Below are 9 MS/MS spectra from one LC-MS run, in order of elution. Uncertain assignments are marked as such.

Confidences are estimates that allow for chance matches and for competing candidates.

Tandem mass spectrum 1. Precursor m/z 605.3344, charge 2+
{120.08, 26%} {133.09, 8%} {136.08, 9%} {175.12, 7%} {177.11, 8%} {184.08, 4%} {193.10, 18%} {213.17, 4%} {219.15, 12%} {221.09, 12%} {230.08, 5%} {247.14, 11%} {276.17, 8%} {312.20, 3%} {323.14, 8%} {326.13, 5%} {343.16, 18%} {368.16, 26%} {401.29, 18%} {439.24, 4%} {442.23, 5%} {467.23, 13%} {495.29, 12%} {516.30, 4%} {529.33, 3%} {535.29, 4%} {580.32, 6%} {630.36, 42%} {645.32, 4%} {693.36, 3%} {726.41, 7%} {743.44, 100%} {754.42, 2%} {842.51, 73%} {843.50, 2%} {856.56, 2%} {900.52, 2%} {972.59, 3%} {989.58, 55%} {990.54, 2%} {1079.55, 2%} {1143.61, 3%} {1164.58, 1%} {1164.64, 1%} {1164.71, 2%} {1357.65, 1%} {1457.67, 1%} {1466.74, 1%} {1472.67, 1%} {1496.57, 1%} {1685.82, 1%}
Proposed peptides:
1. GYFVLNDILR	99%
Formula: C57H88N14O15
Calculated monoisotopic mass: 1208.6554 Da
Precursor mass error: -0.9 ppm
Measured neutral mass: 1208.654 Da
Order not shown by the fragments: G1-Y2
Fragment annotation: 175.12 is y1, 401.29 is y3, 516.30 is y4, 630.36 is y5, 743.44 is y6, 842.51 is y7, 989.58 is y8, 495.29 is y8 2+, 221.09 is b2, 368.16 is b3, 467.23 is b4, 580.32 is b5, 726.41 is y6-NH3, 193.10 is a2, 439.24 is a4, 219.15 is FV-CO internal, 230.08 is ND internal, 247.14 is FV internal, 343.16 is LND internal, 120.08 is imm F, 136.08 is imm Y

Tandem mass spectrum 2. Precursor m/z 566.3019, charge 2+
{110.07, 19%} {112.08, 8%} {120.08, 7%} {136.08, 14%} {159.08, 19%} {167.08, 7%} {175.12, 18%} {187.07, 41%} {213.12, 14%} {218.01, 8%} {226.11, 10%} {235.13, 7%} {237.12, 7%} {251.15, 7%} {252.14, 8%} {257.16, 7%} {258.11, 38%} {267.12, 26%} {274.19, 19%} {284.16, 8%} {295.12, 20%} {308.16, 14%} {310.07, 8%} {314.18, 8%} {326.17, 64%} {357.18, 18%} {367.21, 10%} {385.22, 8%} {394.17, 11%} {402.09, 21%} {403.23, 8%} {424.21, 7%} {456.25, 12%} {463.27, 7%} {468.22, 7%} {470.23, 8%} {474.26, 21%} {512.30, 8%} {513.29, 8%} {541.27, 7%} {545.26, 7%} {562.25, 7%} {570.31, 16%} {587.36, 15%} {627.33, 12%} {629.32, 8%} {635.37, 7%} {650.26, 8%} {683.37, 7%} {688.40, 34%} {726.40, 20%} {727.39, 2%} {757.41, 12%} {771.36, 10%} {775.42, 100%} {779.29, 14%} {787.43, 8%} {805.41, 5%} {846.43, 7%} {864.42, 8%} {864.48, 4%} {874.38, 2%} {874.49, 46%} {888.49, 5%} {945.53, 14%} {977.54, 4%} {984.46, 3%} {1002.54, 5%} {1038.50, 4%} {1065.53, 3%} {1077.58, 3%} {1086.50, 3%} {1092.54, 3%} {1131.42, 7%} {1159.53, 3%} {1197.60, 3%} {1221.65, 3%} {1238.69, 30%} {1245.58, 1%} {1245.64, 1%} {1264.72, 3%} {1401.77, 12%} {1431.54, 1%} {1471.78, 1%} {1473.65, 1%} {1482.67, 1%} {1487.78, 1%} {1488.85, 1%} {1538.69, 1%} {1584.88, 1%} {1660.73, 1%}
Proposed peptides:
1. DAAVSTLAEVR	99%
Formula: C47H82N14O18
Calculated monoisotopic mass: 1130.5932 Da
Precursor mass error: -3.4 ppm
Measured neutral mass: 1130.589 Da
Order not shown by the fragments: D1-A2
Fragment annotation: 175.12 is y1, 274.19 is y2, 403.23 is y3, 474.26 is y4, 587.36 is y5, 688.40 is y6, 775.42 is y7, 874.49 is y8, 945.53 is y9, 187.07 is b2, 258.11 is b3, 357.18 is b4, 545.26 is b6, 257.16 is y2-NH3, 385.22 is y3-H2O, 456.25 is y4-H2O, 757.41 is y7-H2O, 159.08 is a2

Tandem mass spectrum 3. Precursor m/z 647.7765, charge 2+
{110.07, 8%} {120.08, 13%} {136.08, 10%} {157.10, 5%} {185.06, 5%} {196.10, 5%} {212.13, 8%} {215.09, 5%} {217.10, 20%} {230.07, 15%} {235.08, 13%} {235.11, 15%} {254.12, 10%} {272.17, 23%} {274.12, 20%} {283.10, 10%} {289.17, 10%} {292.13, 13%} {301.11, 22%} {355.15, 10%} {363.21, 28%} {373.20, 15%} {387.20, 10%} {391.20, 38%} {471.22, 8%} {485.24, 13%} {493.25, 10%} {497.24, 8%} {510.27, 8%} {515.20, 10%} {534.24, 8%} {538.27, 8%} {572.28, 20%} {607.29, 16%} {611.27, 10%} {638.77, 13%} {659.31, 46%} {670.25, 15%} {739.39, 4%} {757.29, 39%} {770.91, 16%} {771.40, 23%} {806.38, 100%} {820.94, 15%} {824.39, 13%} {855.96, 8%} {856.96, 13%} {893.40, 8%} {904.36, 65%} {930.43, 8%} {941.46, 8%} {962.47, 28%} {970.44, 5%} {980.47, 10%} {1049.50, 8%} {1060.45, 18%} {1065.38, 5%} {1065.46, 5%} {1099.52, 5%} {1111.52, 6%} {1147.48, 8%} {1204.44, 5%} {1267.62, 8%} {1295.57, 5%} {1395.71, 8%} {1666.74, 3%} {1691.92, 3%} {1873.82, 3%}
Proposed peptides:
1. FSGVFSSSGS[Phospho]PR	90%
2. FSGVFSSS[Phospho]GSPR	10%
Formula: C53H80N15O21P
Calculated monoisotopic mass: 1293.5391 Da
Precursor mass error: -0.5 ppm
Measured neutral mass: 1293.538 Da
Order not shown by the fragments: S7-S10, P11-R12
Fragment annotation, assuming the first: 272.17 is y2, 670.25 is y6, 757.29 is y7, 904.36 is y8, 1060.45 is y10, 1147.48 is y11, 235.11 is b2, 292.13 is b3, 391.20 is b4, 538.27 is b5, 485.24 is y5-H3PO4, 572.28 is y6-H3PO4, 659.31 is y7-H3PO4, 806.38 is y8-H3PO4, 962.47 is y10-H3PO4, 1049.50 is y11-H3PO4, 217.10 is b2-H2O, 274.12 is b3-H2O, 607.29 is b6-H2O, 510.27 is a5, 638.77 is p-H2O 2+, 157.10 is GV internal, 120.08 is imm F

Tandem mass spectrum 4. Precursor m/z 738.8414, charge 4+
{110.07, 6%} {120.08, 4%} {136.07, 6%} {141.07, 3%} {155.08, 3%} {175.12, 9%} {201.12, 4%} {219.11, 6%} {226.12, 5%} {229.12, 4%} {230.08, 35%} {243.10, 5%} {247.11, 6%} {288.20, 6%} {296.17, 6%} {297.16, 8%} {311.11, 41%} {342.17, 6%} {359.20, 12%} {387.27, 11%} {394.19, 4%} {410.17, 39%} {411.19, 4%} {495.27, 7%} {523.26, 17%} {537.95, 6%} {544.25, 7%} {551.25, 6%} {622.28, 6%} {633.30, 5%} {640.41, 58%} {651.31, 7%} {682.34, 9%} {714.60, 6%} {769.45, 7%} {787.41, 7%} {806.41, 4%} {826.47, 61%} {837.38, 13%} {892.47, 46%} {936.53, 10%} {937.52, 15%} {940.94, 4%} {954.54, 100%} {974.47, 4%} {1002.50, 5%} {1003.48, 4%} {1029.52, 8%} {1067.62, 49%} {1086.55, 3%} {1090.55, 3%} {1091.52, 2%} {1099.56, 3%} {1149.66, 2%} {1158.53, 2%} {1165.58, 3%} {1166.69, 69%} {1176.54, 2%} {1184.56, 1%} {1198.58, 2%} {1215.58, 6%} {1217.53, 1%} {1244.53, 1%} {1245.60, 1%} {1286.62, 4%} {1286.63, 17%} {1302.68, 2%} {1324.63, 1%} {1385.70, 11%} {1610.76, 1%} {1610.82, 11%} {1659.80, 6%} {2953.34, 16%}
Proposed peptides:
1. ANGVSNNFGLSNS[Phospho]PGAVAGEHPLGEHPSR	70%
2. ANGVSNNFGLS[Phospho]NSPGAVAGEHPLGEHPSR	15%
3. something else	15%
Measured neutral mass: 2951.336 Da
Fragment annotation, assuming the first: 175.12 is y1, 359.20 is y3, 682.34 is y6, 892.47 is y8, 1029.52 is y9, 1215.58 is y11, 1286.62 is y12, 1385.70 is y13, 1610.82 is y16, 243.10 is b3, 342.17 is b4, 974.47 is b10, 1198.58 is y11-NH3, 940.94 is y19-H3PO4 2+, 1099.56 is y22-H3PO4 2+, 1158.53 is b12-NH3, 110.07 is imm H, 120.08 is imm F
Likely also present: YM[Oxidation]VIQGEPGVVIR, 2+, precursor 738.90. Ions: 288.20 is y2, 311.11 is b2, 410.17 is b3, 523.26 is b4, 640.41 is y6, 651.31 is b5, 826.47 is y8, 837.38 is b7, 954.54 is y9, 1067.62 is y10, 1166.69 is y11, 1302.68 is b12

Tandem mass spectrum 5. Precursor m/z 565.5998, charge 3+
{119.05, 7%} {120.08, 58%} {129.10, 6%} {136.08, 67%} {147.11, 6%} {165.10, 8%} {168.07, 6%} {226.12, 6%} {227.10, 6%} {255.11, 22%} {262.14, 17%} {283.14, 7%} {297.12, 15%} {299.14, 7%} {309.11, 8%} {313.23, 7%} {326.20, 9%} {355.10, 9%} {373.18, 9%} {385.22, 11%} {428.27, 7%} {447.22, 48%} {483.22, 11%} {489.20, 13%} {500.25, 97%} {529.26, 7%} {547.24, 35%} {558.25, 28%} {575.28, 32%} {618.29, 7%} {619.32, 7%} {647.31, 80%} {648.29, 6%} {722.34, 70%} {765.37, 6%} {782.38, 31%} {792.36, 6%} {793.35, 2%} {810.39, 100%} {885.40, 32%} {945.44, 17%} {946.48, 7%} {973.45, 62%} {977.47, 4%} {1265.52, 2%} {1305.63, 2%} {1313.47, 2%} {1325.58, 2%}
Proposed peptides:
1. DRLDFYYFQGQDK	99%
Formula: C78H107N19O24
Calculated monoisotopic mass: 1693.7736 Da
Precursor mass error: +2.3 ppm
Measured neutral mass: 1693.778 Da
Order not shown by the fragments: D1-L3, G10-Q11
Fragment annotation: 147.11 is y1, 262.14 is y2, 447.22 is y4, 575.28 is y5, 722.34 is y6, 885.40 is y7, 385.22 is b3, 500.25 is b4, 647.31 is b5, 810.39 is b6, 973.45 is b7, 558.25 is y5-NH3, 255.11 is b2-NH3, 483.22 is b4-NH3, 792.36 is b6-H2O, 793.35 is b6-NH3, 619.32 is a5, 782.38 is a6, 120.08 is imm F, 136.08 is imm Y

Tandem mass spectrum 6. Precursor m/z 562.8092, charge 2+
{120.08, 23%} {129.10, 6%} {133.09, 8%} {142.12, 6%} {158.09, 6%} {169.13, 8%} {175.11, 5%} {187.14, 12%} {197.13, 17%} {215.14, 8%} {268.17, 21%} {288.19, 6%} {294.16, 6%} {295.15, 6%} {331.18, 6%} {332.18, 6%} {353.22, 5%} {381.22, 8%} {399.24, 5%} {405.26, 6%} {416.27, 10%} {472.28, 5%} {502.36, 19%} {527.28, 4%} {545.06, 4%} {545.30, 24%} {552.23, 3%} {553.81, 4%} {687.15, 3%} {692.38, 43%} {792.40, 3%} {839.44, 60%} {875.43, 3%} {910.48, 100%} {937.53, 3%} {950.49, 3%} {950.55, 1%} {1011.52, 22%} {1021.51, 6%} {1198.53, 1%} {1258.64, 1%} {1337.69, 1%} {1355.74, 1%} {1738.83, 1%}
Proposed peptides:
1. LTAFFEQLR	99%
Formula: C53H81N13O14
Calculated monoisotopic mass: 1123.6026 Da
Precursor mass error: +1.1 ppm
Measured neutral mass: 1123.604 Da
Order not shown by the fragments: Q7-L8
Fragment annotation: 416.27 is y3, 545.30 is y4, 692.38 is y5, 839.44 is y6, 910.48 is y7, 1011.52 is y8, 215.14 is b2, 950.49 is b8, 158.09 is y1-NH3, 399.24 is y3-NH3, 197.13 is b2-H2O, 268.17 is b3-H2O, 187.14 is a2, 553.81 is p-H2O 2+, 295.15 is FF internal, 120.08 is imm F

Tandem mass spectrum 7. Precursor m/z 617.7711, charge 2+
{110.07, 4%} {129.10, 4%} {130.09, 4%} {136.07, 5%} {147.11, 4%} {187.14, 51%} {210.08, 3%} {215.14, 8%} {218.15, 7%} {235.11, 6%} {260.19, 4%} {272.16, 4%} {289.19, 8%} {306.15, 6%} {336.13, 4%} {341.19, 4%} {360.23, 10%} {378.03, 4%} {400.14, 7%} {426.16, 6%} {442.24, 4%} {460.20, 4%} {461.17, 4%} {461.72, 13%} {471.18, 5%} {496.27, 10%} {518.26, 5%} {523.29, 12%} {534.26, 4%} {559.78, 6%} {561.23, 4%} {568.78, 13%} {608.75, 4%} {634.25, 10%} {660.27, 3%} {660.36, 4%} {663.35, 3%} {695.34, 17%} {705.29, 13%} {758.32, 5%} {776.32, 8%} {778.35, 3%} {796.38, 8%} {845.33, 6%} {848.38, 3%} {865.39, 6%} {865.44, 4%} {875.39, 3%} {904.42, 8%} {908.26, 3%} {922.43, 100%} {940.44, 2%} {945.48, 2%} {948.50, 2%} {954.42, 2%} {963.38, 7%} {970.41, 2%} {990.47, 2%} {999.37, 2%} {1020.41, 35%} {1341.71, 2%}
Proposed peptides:
1. TLGS[Phospho]TGDYAAAK	99%
Formula: C49H80N13O22P
Calculated monoisotopic mass: 1233.5278 Da
Precursor mass error: -0.2 ppm
Measured neutral mass: 1233.528 Da
Order not shown by the fragments: T1-L2, G6-D7
Fragment annotation: 147.11 is y1, 218.15 is y2, 289.19 is y3, 360.23 is y4, 523.29 is y5, 695.34 is y7, 796.38 is y8, 963.38 is y9, 1020.41 is y10, 215.14 is b2, 272.16 is b3, 865.39 is y9-H3PO4, 922.43 is y10-H3PO4, 461.72 is y10-H3PO4 2+, 518.26 is y11-H3PO4 2+, 442.24 is b5-H3PO4, 848.38 is b9-H3PO4, 999.37 is b10-H2O, 990.47 is b11-H3PO4, 187.14 is a2, 568.78 is p-H3PO4 2+, 235.11 is YA internal, 136.07 is imm Y

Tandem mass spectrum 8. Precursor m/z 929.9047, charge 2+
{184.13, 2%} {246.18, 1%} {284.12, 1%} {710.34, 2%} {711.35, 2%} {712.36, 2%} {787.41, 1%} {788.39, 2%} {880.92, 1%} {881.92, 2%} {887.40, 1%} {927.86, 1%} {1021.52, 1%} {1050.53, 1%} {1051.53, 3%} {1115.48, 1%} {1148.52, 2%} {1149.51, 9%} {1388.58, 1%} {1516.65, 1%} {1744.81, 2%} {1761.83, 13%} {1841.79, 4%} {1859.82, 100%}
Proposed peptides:
1. DATGDVGDRTGS[Phospho]MAAQVK	35%
2. DATGDVGDRT[Phospho]GSMAAQVK	15%
3. DAT[Phospho]GDVGDRTGSMAAQVK	10%
4. something else	40%
Measured neutral mass: 1857.795 Da
Fragment annotation, assuming the first: 246.18 is y2, 880.92 is p-H3PO4 2+

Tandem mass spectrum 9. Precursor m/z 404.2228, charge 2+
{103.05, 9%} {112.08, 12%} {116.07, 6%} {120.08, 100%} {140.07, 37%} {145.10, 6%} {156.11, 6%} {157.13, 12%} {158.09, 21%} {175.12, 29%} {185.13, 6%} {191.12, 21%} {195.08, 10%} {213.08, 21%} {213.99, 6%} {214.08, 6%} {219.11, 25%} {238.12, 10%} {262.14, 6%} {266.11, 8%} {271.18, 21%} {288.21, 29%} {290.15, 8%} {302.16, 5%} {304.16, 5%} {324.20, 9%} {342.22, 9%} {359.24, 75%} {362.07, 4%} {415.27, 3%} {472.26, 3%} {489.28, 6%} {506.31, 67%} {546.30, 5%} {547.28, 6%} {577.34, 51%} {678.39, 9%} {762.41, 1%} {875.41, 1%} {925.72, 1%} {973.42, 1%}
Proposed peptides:
1. ETAFALR	90%
2. ETAFAIR	10%
Formula: C36H58N10O11
Calculated monoisotopic mass: 806.4287 Da
Precursor mass error: +3.0 ppm
Measured neutral mass: 806.431 Da
Order not shown by the fragments: none
Fragment annotation, assuming the first: 175.12 is y1, 288.21 is y2, 359.24 is y3, 506.31 is y4, 577.34 is y5, 678.39 is y6, 271.18 is y2-NH3, 342.22 is y3-NH3, 489.28 is y4-NH3, 213.08 is b2-H2O, 219.11 is AF internal, 120.08 is imm F

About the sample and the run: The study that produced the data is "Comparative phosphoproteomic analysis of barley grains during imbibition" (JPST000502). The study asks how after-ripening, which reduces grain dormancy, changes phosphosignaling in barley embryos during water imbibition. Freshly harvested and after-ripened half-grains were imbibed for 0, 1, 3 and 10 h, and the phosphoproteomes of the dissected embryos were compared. Sample details: organism: Hordeum vulgare; strain: Golden Promise; material: embryo; extract: phosphopeptide enrichment (HAMMOC, titania). Digested with trypsin. Tandem mass spectra were obtained on TripleTOF 5600.